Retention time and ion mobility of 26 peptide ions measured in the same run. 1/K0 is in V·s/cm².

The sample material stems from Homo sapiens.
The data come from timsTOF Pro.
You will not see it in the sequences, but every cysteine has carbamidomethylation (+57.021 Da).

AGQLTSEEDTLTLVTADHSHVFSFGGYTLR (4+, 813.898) RT 83.8 min; 1/K0 = 1.005
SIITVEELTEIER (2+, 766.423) RT 77.1 min; 1/K0 = 1.035
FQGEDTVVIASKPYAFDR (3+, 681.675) RT 58.3 min; 1/K0 = 0.972
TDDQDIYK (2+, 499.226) RT 22.5 min; 1/K0 = 0.835
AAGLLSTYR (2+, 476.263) RT 39.1 min; 1/K0 = 0.836
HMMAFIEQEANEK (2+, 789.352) RT 46.8 min; 1/K0 = 1.035
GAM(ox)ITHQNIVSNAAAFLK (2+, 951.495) RT 61.9 min; 1/K0 = 1.181
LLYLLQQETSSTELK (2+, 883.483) RT 70.9 min; 1/K0 = 1.103
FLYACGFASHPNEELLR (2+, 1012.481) RT 63.9 min; 1/K0 = 1.241
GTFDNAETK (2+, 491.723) RT 18.1 min; 1/K0 = 0.816
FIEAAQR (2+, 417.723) RT 22.7 min; 1/K0 = 0.768
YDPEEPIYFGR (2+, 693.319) RT 59.0 min; 1/K0 = 0.963
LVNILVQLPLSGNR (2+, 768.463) RT 86.2 min; 1/K0 = 1.035
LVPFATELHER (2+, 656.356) RT 48.9 min; 1/K0 = 0.999
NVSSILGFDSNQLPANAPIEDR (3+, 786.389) RT 79.2 min; 1/K0 = 0.907
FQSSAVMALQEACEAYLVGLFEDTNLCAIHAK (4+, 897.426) RT 107.3 min; 1/K0 = 1.057
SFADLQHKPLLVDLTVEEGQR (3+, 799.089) RT 69.6 min; 1/K0 = 0.951
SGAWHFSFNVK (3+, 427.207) RT 56.7 min; 1/K0 = 0.785
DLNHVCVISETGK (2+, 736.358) RT 39.8 min; 1/K0 = 0.995
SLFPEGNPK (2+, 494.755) RT 38.5 min; 1/K0 = 0.852
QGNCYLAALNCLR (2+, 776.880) RT 67.3 min; 1/K0 = 1.008
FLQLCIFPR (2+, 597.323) RT 81.5 min; 1/K0 = 0.917
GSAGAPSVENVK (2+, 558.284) RT 25.2 min; 1/K0 = 0.859
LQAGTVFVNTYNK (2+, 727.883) RT 49.3 min; 1/K0 = 0.999
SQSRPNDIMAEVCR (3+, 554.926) RT 39.8 min; 1/K0 = 0.824
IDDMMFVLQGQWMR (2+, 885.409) RT 95.6 min; 1/K0 = 1.082